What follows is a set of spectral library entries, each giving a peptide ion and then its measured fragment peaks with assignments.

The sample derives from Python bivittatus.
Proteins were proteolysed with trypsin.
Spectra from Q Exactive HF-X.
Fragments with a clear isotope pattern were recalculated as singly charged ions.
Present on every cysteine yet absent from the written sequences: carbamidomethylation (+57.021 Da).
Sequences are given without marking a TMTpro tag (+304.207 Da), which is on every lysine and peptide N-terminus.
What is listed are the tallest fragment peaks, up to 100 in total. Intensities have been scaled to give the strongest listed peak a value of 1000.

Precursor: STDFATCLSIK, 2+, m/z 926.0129
173.150,12; 179.170,14; 209.349,18; 230.170,166; 232.177,29
233.180,59; 305.214,86 (tag ion); 364.251,16 (a1); 388.288,24; 392.246,97 (b1)
450.317,12; 451.320,401 (y1); 493.294,37 (b2); 564.404,139 (y2); 608.321,312 (b3)
633.425,10 (y3-H2O); 651.436,211 (y3); 727.395,31 (a4); 755.390,141 (b4); 764.520,89 (y4)
798.432,24 (a5); 826.427,203 (b5); 883.442,16; 899.481,13; 909.463,46 (b6-H2O)
944.501,10; 978.485,15; 996.496,33; 1025.599,115 (y6); 1059.511,43 (a7)
1069.494,47 (b7-H2O); 1082.565,16; 1087.504,120 (b7); 1087.581,22; 1096.635,80 (y7)
1109.580,42; 1172.594,26 (a8); 1200.589,140 (b8); 1225.692,10 (y8-H2O); 1243.594,13
1243.704,103 (y8); 1259.624,14 (a9); 1269.610,99 (b9-H2O); 1287.622,133 (b9); 1358.731,27 (y9)
1372.710,15 (a10); 1382.695,97 (b10-H2O); 1390.692,13; 1400.706,48 (b10); 1459.784,31 (y10)
1546.812,51; 1618.849,19; 1621.852,41; 1672.865,37; 1677.881,85
1689.880,286; 1694.896,617; 1760.010,13; 1806.987,20; 1833.006,83
1851.017,1000 (parent)
Chance of being right: 99%

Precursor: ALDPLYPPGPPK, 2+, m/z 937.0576
110.072,47; 120.081,20; 124.087,177; 136.076,32 (Imm-Y); 155.070,13
155.082,15 (int PG); 159.092,13; 175.119,25; 183.149,13 (int PL-CO); 209.103,20
211.144,12 (int PL); 230.170,91; 232.177,16; 233.180,35; 235.119,15
248.194,11; 252.133,40 (int PPG); 281.124,16; 305.214,76 (tag ion); 322.188,16
323.226,43; 338.146,11; 348.257,37 (a1); 349.187,11 (int PPGP); 376.251,147 (b1)
388.288,27; 400.254,14; 404.283,16; 418.299,15; 420.241,22
435.272,11; 440.282,37; 451.320,113 (y1); 461.340,13 (a2); 464.250,18
468.278,135; 489.336,100 (b2); 491.261,12; 518.309,12; 548.282,20
548.373,95 (y2); 580.362,14; 592.344,11; 603.360,21; 604.363,750 (b3)
633.372,12; 645.426,255 (y3); 650.420,23; 661.366,24; 667.389,13
678.414,44; 701.412,45 (b4); 702.447,326 (y4); 736.416,36; 739.426,13
740.429,21 (y11-H2O^2); 741.432,44; 774.449,16; 779.460,11; 786.505,92 (a5)
799.500,244 (y5); 802.409,21; 807.458,152; 809.484,29; 814.499,263 (b5)
878.540,19; 895.551,19; 896.552,1000 (y6); 930.536,46; 944.517,12
949.567,136 (a6); 958.531,203; 973.515,14; 977.563,279 (b6); 987.558,24
1015.553,482; 1059.616,69 (y7); 1066.495,19; 1096.589,12; 1100.641,113
1128.637,223; 1213.724,22; 1241.721,80; 1269.754,66 (y9); 1324.758,59
1342.768,11; 1405.669,19; 1438.801,21; 1453.792,30; 1456.811,30
1711.887,54; 1715.903,30; 1717.927,35
Chance of being right: 99%

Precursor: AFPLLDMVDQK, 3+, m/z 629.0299
110.072,28; 120.081,50 (Imm-F); 136.076,23; 171.076,14; 183.149,35 (int PL-CO)
203.121,42 (int MV-CO); 211.144,28 (int PL); 215.103,14 (int VD); 219.080,51 (int DM-CO); 227.066,10
229.118,73 (int LD); 230.170,66; 231.116,11 (int MV); 233.180,11; 244.093,22 (int DQ)
247.075,56 (int DM); 268.165,10; 300.461,14; 305.214,89 (tag ion); 323.225,28
330.187,14; 346.143,15 (int DMV); 348.257,24 (a1); 349.195,11; 360.158,15 (int LDM)
376.251,227 (b1); 388.287,46; 418.298,27; 423.775,34; 424.275,40
439.255,214 (int PLLD); 450.318,11; 451.320,433 (y1); 481.788,18; 489.335,43
495.325,45 (a2); 523.320,1000 (b2); 548.373,31; 550.388,12; 561.368,56 (y2-H2O)
562.351,214 (y2-NH3); 579.378,217 (y2); 586.322,22; 620.372,351 (b3); 635.404,12
659.367,22; 676.393,24 (y3-H2O); 677.377,41 (y3-NH3); 694.405,535 (y3); 705.462,62 (a4)
733.456,715 (b4); 793.473,126 (y4); 846.539,29 (b5); 847.540,49; 924.510,12 (y5)
925.518,15; 961.567,281 (b6); 962.570,394; 1039.541,29 (y6); 1092.605,45 (b7)
Chance of being right: 99%

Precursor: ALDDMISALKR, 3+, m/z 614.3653
110.072,85; 120.081,13; 175.119,88 (y1); 230.170,56; 233.180,15
305.215,35 (tag ion); 323.225,23; 348.257,14 (a1); 376.252,59 (b1); 388.288,17
489.336,23 (b2); 590.395,20 (y2-NH3); 604.362,58 (b3); 703.479,14 (y3-NH3); 719.389,159 (b4)
791.542,21 (y4); 850.430,92 (b5); 861.546,29 (y5-NH3); 878.575,63 (y5); 962.564,28
963.503,13; 965.574,11; 966.578,16; 967.579,47; 991.657,26 (y6)
1032.535,15 (b7-H2O); 1064.584,71; 1081.604,62; 1121.586,14 (b8); 1122.698,164 (y7)
1177.668,53; 1234.668,15 (b9); 1237.724,120 (y8); 1274.719,23; 1309.714,19
1352.752,53 (y9); 1387.807,34; 1444.826,12; 1455.798,38; 1465.836,80 (y10)
1470.843,30; 1488.852,45; 1502.784,42; 1510.814,41; 1513.822,39
1518.810,33; 1520.805,62; 1521.807,93; 1525.828,88; 1528.838,80
1530.847,186; 1532.847,58; 1536.873,30; 1549.807,29; 1593.898,12
1607.901,11; 1608.910,17; 1611.917,40; 1662.921,36; 1666.938,157
1680.944,379; 1684.958,1000; 1709.943,57; 1713.958,36; 1823.068,13
1839.000,62; 1841.081,764 (parent); 1911.043,24
Chance of being right: 99%

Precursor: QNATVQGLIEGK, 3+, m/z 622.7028
110.072,36; 117.102,15; 120.081,15; 136.076,14; 141.066,19
143.118,27 (int GL-CO); 158.092,26 (int NA-CO); 168.077,24; 169.061,29 (int EG-H2O); 171.113,21 (int GL)
173.128,23 (int TV-CO); 175.119,11; 186.087,156 (int NA); 187.071,17 (int EG); 194.647,12
199.180,37 (int LI-CO); 201.123,21 (int TV); 204.098,13; 215.139,49 (int IE-CO); 226.163,19 (y1^2)
227.175,14 (int LI); 228.134,76 (int VQ); 230.170,73; 232.177,15; 233.180,31
238.118,22; 243.134,53 (int IE); 268.125,36; 271.176,24; 282.145,25 (int IEG-H2O)
284.197,15 (int GLI); 285.156,79 (int VQG); 299.171,90 (int QGL); 300.155,12 (int IEG); 305.214,73 (tag ion)
309.680,77; 323.225,28; 342.194,11; 350.697,10; 367.234,12
386.202,14 (int NATV); 388.289,33; 409.248,11; 433.273,119 (b1); 451.320,163 (y1)
493.273,39; 507.338,19; 508.341,756 (y2); 547.316,185 (b2); 590.358,37 (a3)
618.353,206 (b3); 619.376,130 (y3-H2O); 636.381,17; 637.384,670 (y3); 657.353,17
667.336,33; 673.395,21; 675.374,48; 684.363,82; 691.406,55 (a4)
701.390,588 (b4-H2O); 718.398,13; 719.401,639 (b4); 750.468,287 (y4); 755.435,14
772.463,78; 774.444,19; 790.474,47 (a5); 800.458,357 (b5-H2O); 818.469,367 (b5)
835.496,21; 863.552,25 (y5); 876.474,26; 918.532,11 (a6); 920.573,73 (y6)
928.517,41 (b6-H2O); 946.527,129 (b6); 959.524,18; 959.561,18; 986.524,53 (b7-NH3)
1003.549,1000 (b7); 1030.622,17 (y7-H2O); 1031.605,14 (y7-NH3); 1048.632,13 (y7); 1083.554,11
1088.643,17 (a8); 1089.567,22; 1099.606,16 (b8-NH3); 1116.634,90 (b8)
Chance of being right: 99%